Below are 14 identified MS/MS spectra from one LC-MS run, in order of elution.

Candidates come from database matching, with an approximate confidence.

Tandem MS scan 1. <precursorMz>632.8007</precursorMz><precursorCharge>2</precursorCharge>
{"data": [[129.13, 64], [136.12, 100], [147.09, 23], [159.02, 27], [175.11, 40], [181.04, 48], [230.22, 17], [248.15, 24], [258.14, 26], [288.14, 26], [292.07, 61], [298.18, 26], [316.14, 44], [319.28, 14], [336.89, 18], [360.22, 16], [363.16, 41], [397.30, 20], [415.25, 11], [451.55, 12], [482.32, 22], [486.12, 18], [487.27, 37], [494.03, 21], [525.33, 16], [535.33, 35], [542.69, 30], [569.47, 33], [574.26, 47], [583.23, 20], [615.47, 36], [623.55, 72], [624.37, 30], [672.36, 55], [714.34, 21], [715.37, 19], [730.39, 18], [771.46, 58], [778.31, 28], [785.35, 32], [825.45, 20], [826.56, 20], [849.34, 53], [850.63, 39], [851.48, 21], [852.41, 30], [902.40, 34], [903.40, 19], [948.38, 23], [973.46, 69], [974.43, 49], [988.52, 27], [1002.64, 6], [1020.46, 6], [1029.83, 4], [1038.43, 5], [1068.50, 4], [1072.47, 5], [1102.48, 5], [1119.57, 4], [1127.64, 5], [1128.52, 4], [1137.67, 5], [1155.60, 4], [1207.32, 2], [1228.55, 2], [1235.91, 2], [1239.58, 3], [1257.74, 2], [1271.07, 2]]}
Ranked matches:
1. YQAMVHCGSIR - 90%
Peak labels: 175.11 is y1, 288.14 is y2, 535.33 is y5, 672.36 is y6, 336.89 is y6 2+, 771.46 is y7, 902.40 is y8, 973.46 is y9, 487.27 is y9 2+, 292.07 is b2, 363.16 is b3, 730.39 is b6, 415.25 is y4-NH3, 1072.47 is b10-H2O, 623.55 is precursor-H2O 2+, 903.40 is y8 iso1, 974.43 is y9 iso1

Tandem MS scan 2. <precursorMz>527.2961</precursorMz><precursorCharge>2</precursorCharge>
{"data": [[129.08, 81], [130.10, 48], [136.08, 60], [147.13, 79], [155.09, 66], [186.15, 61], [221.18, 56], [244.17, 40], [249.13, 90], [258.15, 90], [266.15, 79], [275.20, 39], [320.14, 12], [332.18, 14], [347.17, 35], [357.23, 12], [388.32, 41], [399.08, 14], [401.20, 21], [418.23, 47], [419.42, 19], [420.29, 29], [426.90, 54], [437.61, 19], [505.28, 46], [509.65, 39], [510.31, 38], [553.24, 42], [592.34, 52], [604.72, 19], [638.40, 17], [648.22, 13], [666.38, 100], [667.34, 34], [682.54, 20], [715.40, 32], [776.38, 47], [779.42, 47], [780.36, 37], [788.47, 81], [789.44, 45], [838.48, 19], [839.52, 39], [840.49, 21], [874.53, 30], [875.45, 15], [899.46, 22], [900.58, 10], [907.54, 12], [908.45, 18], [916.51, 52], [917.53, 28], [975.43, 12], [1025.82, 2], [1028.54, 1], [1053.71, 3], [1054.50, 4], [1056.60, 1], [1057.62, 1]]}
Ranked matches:
1. HQACLLLQK - 90%
Peak labels: 147.13 is y1, 275.20 is y2, 388.32 is y3, 788.47 is y7, 916.51 is y8, 266.15 is b2, 553.24 is b5, 666.38 is b6, 779.42 is b7, 907.54 is b8, 129.08 is y1-H2O, 899.46 is y8-NH3, 249.13 is b2-NH3, 320.14 is b3-NH3, 638.40 is a6, 667.34 is b6 iso1, 789.44 is y7 iso1, 900.58 is y8-NH3 iso1, 917.53 is y8 iso1

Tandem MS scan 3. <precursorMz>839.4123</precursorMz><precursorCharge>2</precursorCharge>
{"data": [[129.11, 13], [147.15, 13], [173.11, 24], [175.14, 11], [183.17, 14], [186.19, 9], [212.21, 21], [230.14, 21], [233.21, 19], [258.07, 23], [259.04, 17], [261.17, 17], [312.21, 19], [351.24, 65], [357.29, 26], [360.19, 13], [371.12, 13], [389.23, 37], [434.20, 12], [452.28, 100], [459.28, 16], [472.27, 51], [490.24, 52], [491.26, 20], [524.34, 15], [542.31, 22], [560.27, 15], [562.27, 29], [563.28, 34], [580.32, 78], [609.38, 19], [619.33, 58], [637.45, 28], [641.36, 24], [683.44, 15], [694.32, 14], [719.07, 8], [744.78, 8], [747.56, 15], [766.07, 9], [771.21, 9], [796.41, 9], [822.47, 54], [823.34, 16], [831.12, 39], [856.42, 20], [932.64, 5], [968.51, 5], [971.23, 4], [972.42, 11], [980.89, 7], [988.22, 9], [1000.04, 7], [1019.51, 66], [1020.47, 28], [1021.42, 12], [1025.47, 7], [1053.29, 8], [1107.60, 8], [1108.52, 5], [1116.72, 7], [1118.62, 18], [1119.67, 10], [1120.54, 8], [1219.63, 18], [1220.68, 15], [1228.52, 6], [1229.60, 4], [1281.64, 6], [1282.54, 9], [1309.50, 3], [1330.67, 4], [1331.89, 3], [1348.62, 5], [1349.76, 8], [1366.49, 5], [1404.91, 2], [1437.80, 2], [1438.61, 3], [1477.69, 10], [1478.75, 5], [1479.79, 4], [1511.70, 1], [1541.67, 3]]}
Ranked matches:
1. VTEETVYTCTGHPLK - 90%
Peak labels: 147.15 is y1, 357.29 is y3, 856.42 is y8, 1019.51 is y9, 1118.62 is y10, 1219.63 is y11, 1348.62 is y12, 1477.69 is y13, 459.28 is b4, 560.27 is b5, 822.47 is b7, 129.11 is y1-H2O, 1330.67 is y12-H2O, 183.17 is b2-H2O, 312.21 is b3-H2O, 542.31 is b5-H2O, 641.36 is b6-H2O, 173.11 is a2, 823.34 is b7 iso1, 1020.47 is y9 iso1, 1119.67 is y10 iso1, 1220.68 is y11 iso1, 1478.75 is y13 iso1

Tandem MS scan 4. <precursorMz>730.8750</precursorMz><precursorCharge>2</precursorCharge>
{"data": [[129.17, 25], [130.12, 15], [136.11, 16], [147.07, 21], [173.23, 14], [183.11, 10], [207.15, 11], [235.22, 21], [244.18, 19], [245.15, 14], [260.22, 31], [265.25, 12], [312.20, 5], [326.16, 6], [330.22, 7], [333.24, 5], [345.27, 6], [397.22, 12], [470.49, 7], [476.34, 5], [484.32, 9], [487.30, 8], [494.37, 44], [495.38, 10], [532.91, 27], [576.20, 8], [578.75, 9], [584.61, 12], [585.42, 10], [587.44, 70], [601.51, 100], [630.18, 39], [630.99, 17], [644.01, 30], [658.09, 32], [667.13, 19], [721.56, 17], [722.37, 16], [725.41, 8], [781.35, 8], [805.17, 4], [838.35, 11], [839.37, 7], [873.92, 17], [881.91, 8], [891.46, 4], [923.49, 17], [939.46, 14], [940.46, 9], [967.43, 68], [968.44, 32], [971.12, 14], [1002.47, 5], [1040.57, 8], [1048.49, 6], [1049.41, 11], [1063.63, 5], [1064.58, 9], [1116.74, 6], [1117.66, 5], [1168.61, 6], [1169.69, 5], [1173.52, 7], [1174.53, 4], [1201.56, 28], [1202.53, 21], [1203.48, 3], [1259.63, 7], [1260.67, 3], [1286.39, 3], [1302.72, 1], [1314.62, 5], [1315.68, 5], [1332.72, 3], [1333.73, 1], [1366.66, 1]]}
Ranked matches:
1. YEQGRFWPHLK - 99%
Theoretical neutral mass: 1459.7361 Da
Peak labels: 147.07 is y1, 260.22 is y2, 397.22 is y3, 494.37 is y4, 1040.57 is y8, 1168.61 is y9, 781.35 is b6, 967.43 is b7, 484.32 is b7 2+, 1064.58 is b8, 532.91 is b8 2+, 1201.56 is b9, 601.51 is b9 2+, 1314.62 is b10, 658.09 is b10 2+, 129.17 is y1-H2O, 476.34 is y4-H2O, 265.25 is a2, 939.46 is a7, 1173.52 is a9, 495.38 is y4 iso1, 968.44 is b7 iso1, 1169.69 is y9 iso1, 1202.53 is b9 iso1, 1315.68 is b10 iso1

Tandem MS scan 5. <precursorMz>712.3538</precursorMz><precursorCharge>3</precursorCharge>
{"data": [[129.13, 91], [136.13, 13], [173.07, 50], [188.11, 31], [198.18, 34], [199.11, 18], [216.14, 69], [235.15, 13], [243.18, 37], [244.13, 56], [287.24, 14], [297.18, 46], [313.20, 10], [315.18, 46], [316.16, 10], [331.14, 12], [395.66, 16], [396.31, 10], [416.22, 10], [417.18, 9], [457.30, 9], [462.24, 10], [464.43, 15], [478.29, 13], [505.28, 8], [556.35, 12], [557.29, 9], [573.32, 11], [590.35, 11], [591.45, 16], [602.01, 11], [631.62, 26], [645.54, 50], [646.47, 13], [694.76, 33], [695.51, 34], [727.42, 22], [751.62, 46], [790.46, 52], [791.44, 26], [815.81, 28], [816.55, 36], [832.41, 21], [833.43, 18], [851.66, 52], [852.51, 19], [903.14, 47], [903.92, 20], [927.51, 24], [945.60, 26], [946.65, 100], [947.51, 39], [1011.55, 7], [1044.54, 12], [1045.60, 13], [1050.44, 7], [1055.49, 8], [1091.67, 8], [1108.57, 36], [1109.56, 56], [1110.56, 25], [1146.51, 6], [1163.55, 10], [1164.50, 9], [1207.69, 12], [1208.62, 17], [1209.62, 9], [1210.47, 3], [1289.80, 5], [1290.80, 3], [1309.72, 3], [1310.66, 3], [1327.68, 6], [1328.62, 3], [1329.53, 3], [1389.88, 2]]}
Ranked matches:
1. DGASCAELVSFKHPHVANPR - 90%
Peak labels: 457.30 is y4, 556.35 is y5, 790.46 is y7, 395.66 is y7 2+, 927.51 is y8, 464.43 is y8 2+, 1055.49 is y9, 602.01 is y10 2+, 1289.80 is y11, 645.54 is y11 2+, 694.76 is y12 2+, 751.62 is y13 2+, 815.81 is y14 2+, 851.66 is y15 2+, 903.14 is y16 2+, 946.65 is y17 2+, 631.62 is y17 3+, 173.07 is b2, 244.13 is b3, 331.14 is b4, 505.28 is b6, 1208.62 is b12, 313.20 is b4-H2O, 416.22 is b5-H2O, 1327.68 is b13-H2O, 216.14 is a3, 791.44 is y7 iso1, 1209.62 is b12 iso1, 1290.80 is y11 iso1

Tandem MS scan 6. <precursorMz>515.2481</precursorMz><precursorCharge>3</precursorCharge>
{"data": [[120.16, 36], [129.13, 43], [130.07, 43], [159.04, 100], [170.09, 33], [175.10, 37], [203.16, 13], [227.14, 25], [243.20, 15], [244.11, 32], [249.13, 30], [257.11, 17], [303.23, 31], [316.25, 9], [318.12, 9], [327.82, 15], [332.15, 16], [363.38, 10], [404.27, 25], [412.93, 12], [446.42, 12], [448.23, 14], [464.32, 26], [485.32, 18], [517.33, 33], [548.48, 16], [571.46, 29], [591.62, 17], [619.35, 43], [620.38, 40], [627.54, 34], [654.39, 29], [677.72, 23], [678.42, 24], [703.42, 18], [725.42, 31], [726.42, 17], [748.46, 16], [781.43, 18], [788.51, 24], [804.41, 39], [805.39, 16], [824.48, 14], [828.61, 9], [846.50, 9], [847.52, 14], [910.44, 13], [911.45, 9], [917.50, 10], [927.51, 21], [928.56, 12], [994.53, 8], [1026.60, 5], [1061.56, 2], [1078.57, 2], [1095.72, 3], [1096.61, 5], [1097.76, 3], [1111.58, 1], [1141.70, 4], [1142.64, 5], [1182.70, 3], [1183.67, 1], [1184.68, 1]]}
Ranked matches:
1. WSEDVCVAHLTQR - 90%
Peak labels: 175.10 is y1, 303.23 is y2, 404.27 is y3, 517.33 is y4, 654.39 is y5, 327.82 is y5 2+, 725.42 is y6, 363.38 is y6 2+, 824.48 is y7, 412.93 is y7 2+, 927.51 is y8, 464.32 is y8 2+, 1026.60 is y9, 1141.70 is y10, 571.46 is y10 2+, 910.44 is y8-NH3, 159.04 is immonium W, 726.42 is y6 iso1, 911.45 is y8-NH3 iso1, 928.56 is y8 iso1

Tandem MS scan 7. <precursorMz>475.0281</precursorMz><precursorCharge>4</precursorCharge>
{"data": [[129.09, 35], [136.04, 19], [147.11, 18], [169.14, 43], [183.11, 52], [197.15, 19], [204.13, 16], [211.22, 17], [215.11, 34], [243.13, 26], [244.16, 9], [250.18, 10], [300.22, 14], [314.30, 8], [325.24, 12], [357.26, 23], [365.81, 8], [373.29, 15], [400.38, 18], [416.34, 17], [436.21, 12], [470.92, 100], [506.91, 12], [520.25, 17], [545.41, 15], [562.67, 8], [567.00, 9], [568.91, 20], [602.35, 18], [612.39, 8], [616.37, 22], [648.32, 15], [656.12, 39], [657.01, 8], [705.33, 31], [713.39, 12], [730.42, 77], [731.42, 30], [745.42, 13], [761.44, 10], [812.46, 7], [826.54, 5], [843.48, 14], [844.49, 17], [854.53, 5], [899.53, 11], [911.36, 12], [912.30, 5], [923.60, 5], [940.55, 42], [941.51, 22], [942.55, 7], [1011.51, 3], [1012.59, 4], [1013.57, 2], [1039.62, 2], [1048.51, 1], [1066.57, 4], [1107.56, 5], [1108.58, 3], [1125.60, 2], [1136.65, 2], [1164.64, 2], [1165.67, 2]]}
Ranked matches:
1. LENYKIPVPINAELRK - 99%
Theoretical neutral mass: 1896.0833 Da
Peak labels: 147.11 is y1, 416.34 is y3, 545.41 is y4, 616.37 is y5, 730.42 is y6, 365.81 is y6 2+, 843.48 is y7, 940.55 is y8, 314.30 is y8 3+, 1039.62 is y9, 1136.65 is y10, 568.91 is y10 2+, 243.13 is b2, 357.26 is b3, 520.25 is b4, 648.32 is b5, 761.44 is b6, 129.09 is y1-H2O, 713.39 is y6-NH3, 826.54 is y7-NH3, 923.60 is y8-NH3, 215.11 is a2, 136.04 is immonium Y, 731.42 is y6 iso1, 941.51 is y8 iso1

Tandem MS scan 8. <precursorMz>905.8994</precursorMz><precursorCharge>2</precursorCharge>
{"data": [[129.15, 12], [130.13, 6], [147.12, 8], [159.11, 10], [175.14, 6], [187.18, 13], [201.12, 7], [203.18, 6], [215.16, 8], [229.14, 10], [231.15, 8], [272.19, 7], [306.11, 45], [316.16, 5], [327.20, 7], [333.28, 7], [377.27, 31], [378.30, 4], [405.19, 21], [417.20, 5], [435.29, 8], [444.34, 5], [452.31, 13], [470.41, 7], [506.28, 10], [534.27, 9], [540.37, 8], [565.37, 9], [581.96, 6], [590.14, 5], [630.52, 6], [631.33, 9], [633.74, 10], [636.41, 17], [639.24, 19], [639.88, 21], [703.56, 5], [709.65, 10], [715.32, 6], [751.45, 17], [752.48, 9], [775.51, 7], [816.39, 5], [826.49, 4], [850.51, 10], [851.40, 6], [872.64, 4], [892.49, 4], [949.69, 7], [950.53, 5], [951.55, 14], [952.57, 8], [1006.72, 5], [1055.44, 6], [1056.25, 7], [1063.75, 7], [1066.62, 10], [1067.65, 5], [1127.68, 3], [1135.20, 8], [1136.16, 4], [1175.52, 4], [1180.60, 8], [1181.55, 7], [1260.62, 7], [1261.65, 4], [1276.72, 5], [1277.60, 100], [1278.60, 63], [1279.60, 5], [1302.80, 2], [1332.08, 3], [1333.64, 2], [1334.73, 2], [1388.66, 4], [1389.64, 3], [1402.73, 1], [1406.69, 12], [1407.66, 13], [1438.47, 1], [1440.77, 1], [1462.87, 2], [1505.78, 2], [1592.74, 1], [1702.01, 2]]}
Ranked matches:
1. SCDVEPNDTVDALYNR - 90%
Peak labels: 175.14 is y1, 452.31 is y3, 565.37 is y4, 636.41 is y5, 751.45 is y6, 850.51 is y7, 951.55 is y8, 1066.62 is y9, 1180.60 is y10, 1277.60 is y11, 639.24 is y11 2+, 1406.69 is y12, 306.11 is b3, 405.19 is b4, 534.27 is b5, 631.33 is b6, 1175.52 is b11, 272.19 is y2-NH3, 435.29 is y3-NH3, 1260.62 is y11-NH3, 1388.66 is y12-H2O, 377.27 is a4, 506.28 is a5, 752.48 is y6 iso1, 851.40 is y7 iso1, 952.57 is y8 iso1, 1067.65 is y9 iso1, 1181.55 is y10 iso1, 1261.65 is y11-NH3 iso1, 1278.60 is y11 iso1

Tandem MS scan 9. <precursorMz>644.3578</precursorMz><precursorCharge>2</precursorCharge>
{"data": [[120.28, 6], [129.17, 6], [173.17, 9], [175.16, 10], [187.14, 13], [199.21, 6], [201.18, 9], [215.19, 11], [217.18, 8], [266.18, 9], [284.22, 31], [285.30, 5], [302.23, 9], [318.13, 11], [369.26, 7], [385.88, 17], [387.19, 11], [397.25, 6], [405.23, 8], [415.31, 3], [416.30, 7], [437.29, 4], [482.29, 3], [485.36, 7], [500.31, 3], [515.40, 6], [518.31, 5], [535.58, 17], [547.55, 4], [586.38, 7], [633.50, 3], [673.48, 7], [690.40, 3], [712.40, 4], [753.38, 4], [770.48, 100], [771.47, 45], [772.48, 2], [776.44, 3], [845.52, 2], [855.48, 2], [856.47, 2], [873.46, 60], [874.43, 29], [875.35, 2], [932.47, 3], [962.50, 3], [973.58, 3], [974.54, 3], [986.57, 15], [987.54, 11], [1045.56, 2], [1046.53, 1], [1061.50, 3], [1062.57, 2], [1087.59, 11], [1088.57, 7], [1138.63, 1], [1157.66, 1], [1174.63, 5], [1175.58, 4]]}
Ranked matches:
1. LSTLCPSAVLQR - 90%
Peak labels: 175.16 is y1, 416.30 is y3, 515.40 is y4, 586.38 is y5, 673.48 is y6, 770.48 is y7, 385.88 is y7 2+, 873.46 is y8, 437.29 is y8 2+, 986.57 is y9, 1087.59 is y10, 1174.63 is y11, 201.18 is b2, 302.23 is b3, 415.31 is b4, 518.31 is b5, 753.38 is y7-NH3, 856.47 is y8-NH3, 535.58 is y10-H2O 2+, 1157.66 is y11-NH3, 284.22 is b3-H2O, 397.25 is b4-H2O, 500.31 is b5-H2O, 173.17 is a2, 387.19 is a4, 771.47 is y7 iso1, 874.43 is y8 iso1, 987.54 is y9 iso1, 1088.57 is y10 iso1, 1175.58 is y11 iso1

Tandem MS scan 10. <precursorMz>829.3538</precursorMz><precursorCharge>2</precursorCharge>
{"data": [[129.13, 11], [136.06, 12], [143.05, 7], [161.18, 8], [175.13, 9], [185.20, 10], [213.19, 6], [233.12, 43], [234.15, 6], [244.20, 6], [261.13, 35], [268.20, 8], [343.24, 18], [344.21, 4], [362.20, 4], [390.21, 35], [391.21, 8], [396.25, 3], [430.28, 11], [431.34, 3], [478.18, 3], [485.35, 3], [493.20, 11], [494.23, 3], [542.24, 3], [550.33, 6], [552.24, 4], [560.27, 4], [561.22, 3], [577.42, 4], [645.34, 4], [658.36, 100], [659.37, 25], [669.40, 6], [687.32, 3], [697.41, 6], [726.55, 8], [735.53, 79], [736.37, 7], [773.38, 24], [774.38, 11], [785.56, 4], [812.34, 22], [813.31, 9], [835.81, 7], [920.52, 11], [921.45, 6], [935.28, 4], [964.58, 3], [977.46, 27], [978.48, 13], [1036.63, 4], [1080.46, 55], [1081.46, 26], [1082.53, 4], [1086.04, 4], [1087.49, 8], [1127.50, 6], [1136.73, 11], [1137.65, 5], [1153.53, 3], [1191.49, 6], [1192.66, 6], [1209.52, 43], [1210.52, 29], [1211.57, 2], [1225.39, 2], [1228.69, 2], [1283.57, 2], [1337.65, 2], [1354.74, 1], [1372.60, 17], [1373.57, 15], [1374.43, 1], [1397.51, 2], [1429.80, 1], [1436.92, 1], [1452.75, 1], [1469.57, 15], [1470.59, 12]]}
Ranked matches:
1. STPYECGFDPMSPAR - 90%
Peak labels: 175.13 is y1, 343.24 is y3, 430.28 is y4, 658.36 is y6, 773.38 is y7, 920.52 is y8, 977.46 is y9, 1080.46 is y10, 1209.52 is y11, 1372.60 is y12, 1469.57 is y13, 735.53 is y13 2+, 1191.49 is y11-H2O, 726.55 is y13-H2O 2+, 268.20 is b3-H2O, 560.27 is b5-H2O, 161.18 is a2, 550.33 is a5, 136.06 is immonium Y, 659.37 is y6 iso1, 774.38 is y7 iso1, 921.45 is y8 iso1, 978.48 is y9 iso1, 1081.46 is y10 iso1, 1192.66 is y11-H2O iso1, 1373.57 is y12 iso1, 1470.59 is y13 iso1

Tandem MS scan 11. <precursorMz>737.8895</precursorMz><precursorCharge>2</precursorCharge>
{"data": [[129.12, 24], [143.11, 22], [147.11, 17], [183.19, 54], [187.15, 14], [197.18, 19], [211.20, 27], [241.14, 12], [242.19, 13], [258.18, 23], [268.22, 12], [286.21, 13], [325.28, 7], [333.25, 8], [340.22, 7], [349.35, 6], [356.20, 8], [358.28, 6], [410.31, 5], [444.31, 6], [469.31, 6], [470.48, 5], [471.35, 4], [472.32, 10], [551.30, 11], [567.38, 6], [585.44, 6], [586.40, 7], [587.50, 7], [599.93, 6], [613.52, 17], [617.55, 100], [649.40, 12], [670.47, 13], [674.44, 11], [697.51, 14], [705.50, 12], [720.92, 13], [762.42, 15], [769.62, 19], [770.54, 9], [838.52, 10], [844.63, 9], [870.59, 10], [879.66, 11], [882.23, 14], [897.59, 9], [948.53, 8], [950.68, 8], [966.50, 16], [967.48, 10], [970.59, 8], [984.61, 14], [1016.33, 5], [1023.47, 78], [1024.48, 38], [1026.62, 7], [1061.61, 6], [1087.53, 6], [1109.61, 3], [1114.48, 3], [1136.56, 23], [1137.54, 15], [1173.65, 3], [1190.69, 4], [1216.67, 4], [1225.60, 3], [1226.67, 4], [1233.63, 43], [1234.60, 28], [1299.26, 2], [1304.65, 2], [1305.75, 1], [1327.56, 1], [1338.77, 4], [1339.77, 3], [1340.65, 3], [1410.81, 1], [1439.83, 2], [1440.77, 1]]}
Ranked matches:
1. AAVPLGGFLCNVADK - 90%
Peak labels: 147.11 is y1, 333.25 is y3, 649.40 is y6, 762.42 is y7, 966.50 is y9, 1023.47 is y10, 1136.56 is y11, 1233.63 is y12, 617.55 is y12 2+, 143.11 is b2, 242.19 is b3, 129.12 is y1-H2O, 948.53 is y9-H2O, 1216.67 is y12-NH3, 1026.62 is b11-NH3, 967.48 is y9 iso1, 1024.48 is y10 iso1, 1137.54 is y11 iso1, 1234.60 is y12 iso1

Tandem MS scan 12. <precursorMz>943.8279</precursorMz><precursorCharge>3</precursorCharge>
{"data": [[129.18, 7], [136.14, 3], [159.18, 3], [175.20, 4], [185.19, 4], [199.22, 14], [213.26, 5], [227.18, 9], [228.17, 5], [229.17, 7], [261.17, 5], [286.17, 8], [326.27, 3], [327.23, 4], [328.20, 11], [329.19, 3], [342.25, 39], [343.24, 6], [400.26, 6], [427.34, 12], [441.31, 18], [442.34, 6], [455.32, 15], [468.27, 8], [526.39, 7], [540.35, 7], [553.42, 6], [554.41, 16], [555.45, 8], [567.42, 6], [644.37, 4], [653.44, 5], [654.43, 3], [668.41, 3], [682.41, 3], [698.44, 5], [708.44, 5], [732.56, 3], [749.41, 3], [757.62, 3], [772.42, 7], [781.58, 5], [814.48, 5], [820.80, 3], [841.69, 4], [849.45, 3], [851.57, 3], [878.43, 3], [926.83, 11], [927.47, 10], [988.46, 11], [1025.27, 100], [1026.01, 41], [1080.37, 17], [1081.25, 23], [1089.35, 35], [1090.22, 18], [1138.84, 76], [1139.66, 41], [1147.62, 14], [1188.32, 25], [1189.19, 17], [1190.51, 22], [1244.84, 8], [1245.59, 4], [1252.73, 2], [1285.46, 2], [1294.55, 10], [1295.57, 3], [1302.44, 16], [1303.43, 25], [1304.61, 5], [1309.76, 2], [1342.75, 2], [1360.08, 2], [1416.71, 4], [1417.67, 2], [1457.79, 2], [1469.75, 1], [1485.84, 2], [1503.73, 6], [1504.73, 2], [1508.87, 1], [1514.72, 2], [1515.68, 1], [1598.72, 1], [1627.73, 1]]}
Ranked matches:
1. LLDLVVQPVPRPSQCSEFIQQSSMK - 90%
Peak labels: 644.37 is y11 2+, 926.83 is y16 2+, 1025.27 is y18 2+, 1089.35 is y19 2+, 1138.84 is y20 2+, 1188.32 is y21 2+, 1244.84 is y22 2+, 1302.44 is y23 2+, 227.18 is b2, 342.25 is b3, 455.32 is b4, 554.41 is b5, 653.44 is b6, 781.58 is b7, 129.18 is y1-H2O, 261.17 is y2-NH3, 1309.76 is b12-H2O, 199.22 is a2, 427.34 is a4, 526.39 is a5

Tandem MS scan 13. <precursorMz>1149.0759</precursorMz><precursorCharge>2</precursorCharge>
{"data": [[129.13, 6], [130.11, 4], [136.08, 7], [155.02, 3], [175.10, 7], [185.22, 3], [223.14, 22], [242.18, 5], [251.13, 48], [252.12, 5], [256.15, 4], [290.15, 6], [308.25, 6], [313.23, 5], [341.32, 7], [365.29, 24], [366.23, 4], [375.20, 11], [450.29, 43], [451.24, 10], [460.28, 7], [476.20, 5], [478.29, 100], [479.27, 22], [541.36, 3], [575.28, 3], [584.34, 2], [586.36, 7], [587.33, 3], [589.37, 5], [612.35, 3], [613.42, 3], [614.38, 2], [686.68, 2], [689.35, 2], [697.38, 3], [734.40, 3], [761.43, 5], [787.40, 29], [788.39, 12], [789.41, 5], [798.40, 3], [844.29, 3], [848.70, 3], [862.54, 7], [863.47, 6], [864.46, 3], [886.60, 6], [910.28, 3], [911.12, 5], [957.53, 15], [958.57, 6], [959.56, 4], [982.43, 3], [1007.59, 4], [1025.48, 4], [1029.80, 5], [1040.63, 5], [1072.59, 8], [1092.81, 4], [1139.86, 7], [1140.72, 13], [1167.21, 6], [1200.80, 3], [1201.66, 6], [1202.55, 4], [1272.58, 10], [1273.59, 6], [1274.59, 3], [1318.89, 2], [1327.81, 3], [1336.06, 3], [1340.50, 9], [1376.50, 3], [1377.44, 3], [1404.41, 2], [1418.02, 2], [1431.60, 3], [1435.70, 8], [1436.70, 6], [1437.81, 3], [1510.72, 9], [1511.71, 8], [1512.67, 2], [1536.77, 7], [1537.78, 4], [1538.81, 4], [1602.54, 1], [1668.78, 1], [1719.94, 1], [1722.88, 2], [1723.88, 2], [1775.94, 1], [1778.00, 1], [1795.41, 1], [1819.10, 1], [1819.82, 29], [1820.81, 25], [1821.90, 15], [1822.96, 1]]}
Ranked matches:
1. HLGGIPWTYAEDAVPTLTPCR - 90%
Peak labels: 175.10 is y1, 375.20 is y3, 476.20 is y4, 589.37 is y5, 787.40 is y7, 886.60 is y8, 957.53 is y9, 1072.59 is y10, 1201.66 is y11, 1272.58 is y12, 1435.70 is y13, 1536.77 is y14, 1819.82 is y16, 251.13 is b2, 308.25 is b3, 365.29 is b4, 478.29 is b5, 575.28 is b6, 761.43 is b7, 862.54 is b8, 1025.48 is b9, 1340.50 is b12, 1510.72 is b14, 290.15 is b3-H2O, 460.28 is b5-H2O, 1007.59 is b9-H2O, 223.14 is a2, 450.29 is a5, 136.08 is immonium Y, 366.23 is b4 iso1, 479.27 is b5 iso1, 788.39 is y7 iso1, 958.57 is y9 iso1, 1202.55 is y11 iso1, 1273.59 is y12 iso1, 1436.70 is y13 iso1, 1511.71 is b14 iso1, 1537.78 is y14 iso1, 1820.81 is y16 iso1

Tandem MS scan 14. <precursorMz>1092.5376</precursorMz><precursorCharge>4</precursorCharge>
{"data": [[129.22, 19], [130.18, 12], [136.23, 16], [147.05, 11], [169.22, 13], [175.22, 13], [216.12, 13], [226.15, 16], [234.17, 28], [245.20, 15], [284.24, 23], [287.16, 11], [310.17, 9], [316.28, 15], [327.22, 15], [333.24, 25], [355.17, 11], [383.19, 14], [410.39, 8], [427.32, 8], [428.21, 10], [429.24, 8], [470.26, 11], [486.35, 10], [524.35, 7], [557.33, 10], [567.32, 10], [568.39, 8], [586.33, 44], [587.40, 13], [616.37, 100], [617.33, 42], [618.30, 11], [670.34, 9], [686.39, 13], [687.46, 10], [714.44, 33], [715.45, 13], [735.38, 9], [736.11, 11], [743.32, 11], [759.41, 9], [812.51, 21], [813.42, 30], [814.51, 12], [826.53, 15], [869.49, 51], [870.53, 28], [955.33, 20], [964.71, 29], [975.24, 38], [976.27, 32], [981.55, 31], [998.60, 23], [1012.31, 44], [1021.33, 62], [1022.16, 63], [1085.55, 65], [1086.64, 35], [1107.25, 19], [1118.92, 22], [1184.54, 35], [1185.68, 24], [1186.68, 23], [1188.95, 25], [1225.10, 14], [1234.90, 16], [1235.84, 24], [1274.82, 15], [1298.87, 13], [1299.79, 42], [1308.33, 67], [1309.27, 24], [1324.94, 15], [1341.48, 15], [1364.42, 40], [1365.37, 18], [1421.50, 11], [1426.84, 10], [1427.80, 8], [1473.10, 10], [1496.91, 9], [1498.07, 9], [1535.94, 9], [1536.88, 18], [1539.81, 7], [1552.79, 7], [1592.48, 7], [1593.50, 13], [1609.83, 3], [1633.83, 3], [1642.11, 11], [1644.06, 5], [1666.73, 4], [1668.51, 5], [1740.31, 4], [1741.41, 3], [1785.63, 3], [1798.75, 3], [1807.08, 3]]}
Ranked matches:
1. KPYNPILGEIFQCHWTLPNDTEENTELVSEGPVPWVSK - 90%
Peak labels: 147.05 is y1, 234.17 is y2, 333.24 is y3, 616.37 is y5, 715.45 is y6, 812.51 is y7, 869.49 is y8, 998.60 is y9, 1085.55 is y10, 1184.54 is y11, 1426.84 is y13, 1364.42 is y24 2+, 226.15 is b2, 826.53 is b7, 964.71 is b16 2+, 1021.33 is b17 2+, 1234.90 is b21 2+, 1535.94 is b26 2+, 1592.48 is b27 2+, 1642.11 is b28 2+, 216.12 is y2-H2O, 316.28 is y3-NH3, 981.55 is y9-NH3 or b25 3+, 617.33 is y5 iso1, 870.53 is y8 iso1, 1086.64 is y10 iso1, 1185.68 is y11 iso1, 1427.80 is y13 iso1

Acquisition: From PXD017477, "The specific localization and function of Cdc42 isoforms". Derived from Homo sapiens. The study asks whether the two splice isoforms of CDC42, the ubiquitous (CDC42u) and the brain isoform (CDC42b), bind different partners. GFP-tagged constitutively active forms of each isoform, and a GFP-only control, were expressed in HEK cells and pulled down with GFP-Trap beads. Co-precipitated proteins were identified by LC-MS/MS with 4 replicates per condition. Experimental condition: strain: HEK; material: cell lysate; extract: GFP-Trap immunoprecipitation, on-bead trypsin/LysC digest; time: 2 days after transfection. For digestion, trypsin was used. Instrument used: Orbitrap Fusion. Fragmentation used: HCD. Fragment masses are of low resolution, good to about 0.5 m/z.